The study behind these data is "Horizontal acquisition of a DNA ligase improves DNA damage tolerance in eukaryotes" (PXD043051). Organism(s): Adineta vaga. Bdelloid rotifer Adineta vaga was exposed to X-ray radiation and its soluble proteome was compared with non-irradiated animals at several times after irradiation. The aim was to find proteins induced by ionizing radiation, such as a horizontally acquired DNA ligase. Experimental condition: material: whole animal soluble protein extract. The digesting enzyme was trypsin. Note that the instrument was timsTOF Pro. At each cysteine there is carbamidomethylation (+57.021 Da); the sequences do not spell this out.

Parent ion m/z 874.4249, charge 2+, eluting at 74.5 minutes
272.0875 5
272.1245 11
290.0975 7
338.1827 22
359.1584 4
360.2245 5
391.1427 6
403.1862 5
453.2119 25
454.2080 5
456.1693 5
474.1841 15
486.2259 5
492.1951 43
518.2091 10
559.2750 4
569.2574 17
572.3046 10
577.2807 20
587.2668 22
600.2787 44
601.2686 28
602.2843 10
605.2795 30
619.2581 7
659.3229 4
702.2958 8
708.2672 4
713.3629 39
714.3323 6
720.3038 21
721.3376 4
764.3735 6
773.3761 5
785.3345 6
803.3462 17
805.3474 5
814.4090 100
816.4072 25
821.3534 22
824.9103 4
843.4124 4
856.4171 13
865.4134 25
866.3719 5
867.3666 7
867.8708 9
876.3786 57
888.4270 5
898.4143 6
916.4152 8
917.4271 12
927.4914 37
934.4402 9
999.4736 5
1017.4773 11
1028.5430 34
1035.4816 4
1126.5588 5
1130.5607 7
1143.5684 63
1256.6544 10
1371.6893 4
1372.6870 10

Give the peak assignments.
338.1827 [y(2) +YR]; 453.2119 [y(3) +D]; 600.2787 [y(4) +F]; 713.3629 [y(5) +L]; 814.4090 [y(6) +T]; 927.4914 [y(7) +I]; 1028.5430 [y(8) +T]; 1143.5684 [y(9) +D]; 1256.6544 [y(10) +I]; 1371.6893 [y(11) +D]; 773.3761 [y(13)^2 +SS]; 492.1951 [b(5)]; 605.2795 [b(6) +I]; 720.3038 [b(7) +D]; 821.3534 [b(8) +T]; 934.4402 [b(9) +I]; 1035.4816 [b(10) +T]; 764.3735 [y(13)-18^2]; 272.1245 [b(3)-18]; 359.1584 [b(4)-18]; 474.1841 [b(5)-18]; 587.2668 [b(6)-18]; 702.2958 [b(7)-18]; 803.3462 [b(8)-18]; 1017.4773 [b(10)-18]; 1130.5607 [b(11)-18]; 577.2807 [a(6)]; 865.4134 [precursor-18^2]; 272.0875 [internal SSD-18]; 290.0975 [internal SSD]; 403.1862 [internal SSDI]

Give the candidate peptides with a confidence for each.
TTSSDIDTITLFDYR, probability 99%

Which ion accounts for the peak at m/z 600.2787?
The ion observed at m/z 600.2787 is y(4). It represents the last 4 residues (FDYR), charge 1+.